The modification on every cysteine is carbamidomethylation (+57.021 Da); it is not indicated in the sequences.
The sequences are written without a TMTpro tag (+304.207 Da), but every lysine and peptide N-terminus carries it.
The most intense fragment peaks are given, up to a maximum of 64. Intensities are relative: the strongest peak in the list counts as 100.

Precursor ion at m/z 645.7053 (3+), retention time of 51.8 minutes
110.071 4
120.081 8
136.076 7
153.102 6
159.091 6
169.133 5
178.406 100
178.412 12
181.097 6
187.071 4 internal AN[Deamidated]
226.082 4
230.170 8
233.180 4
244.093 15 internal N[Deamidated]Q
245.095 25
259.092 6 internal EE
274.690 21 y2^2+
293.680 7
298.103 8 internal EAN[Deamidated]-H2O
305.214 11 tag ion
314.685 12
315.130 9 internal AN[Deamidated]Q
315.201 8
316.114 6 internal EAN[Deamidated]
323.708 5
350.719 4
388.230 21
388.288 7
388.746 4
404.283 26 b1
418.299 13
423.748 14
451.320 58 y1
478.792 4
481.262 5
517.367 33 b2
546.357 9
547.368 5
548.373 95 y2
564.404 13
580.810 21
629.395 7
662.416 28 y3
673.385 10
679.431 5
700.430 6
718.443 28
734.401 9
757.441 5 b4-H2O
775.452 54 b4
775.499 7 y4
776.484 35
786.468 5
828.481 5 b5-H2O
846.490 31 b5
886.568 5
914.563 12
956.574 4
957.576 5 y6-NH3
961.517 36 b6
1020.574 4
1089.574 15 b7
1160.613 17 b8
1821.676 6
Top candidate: VLEEAN[Deamidated]QAINPK (confident, 99%)
Elemental formula: C73[13C]14H145N17[15N]4O27
Precursor error: -1.5 ppm
Share of listed intensity explained: 50%
Cleavages seen: 10 of 11
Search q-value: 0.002
Organism: Homo sapiens
Precursor neutral mass: 1934.094 Da
Order taken from the database: none

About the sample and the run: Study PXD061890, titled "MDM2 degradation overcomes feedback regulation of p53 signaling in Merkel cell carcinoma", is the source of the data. The sample analysed here came from Homo sapiens. Peptides were produced with trypsin as the protease. How were the spectra acquired? On Orbitrap Fusion Lumos, using HCD.